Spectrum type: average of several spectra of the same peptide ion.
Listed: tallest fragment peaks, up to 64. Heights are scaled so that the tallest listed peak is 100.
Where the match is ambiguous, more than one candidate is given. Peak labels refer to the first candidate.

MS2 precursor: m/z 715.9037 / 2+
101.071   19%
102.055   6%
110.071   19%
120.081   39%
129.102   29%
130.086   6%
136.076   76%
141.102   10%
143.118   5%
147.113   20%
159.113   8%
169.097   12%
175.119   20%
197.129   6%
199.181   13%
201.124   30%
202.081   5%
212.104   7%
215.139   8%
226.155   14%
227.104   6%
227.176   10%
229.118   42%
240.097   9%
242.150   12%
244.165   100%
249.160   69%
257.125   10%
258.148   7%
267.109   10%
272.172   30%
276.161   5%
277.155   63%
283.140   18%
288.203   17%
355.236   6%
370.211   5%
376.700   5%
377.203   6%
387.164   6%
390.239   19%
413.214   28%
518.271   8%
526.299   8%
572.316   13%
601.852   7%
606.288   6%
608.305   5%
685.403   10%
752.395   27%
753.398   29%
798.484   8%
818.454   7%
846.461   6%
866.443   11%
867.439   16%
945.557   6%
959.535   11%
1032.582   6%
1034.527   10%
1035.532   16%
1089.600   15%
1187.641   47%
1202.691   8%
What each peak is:
ion	m/z
y1	147.11
y2	244.17
y5	572.32
y6	685.40
y7	798.48
y8	945.56
y9	1032.58
y10	1089.60
y11	1202.69
y11++	601.85
b2	229.12
b11	1187.64
y1-H2O	129.10
y1-NH3	130.09
y2-H2O	226.16
a2	201.12
internal IGS	258.15
immonium E	102.06
immonium F	120.08
Top hit: VEIGSFLLGRDPK [99%]
Calculated monoisotopic mass: 1429.7929 Da | Bonds covered: 9 of 12 | Residues whose order the peaks leave open: V1-E2, G9-D11

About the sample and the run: Organism(s): Escherichia coli. Fragmentation by HCD.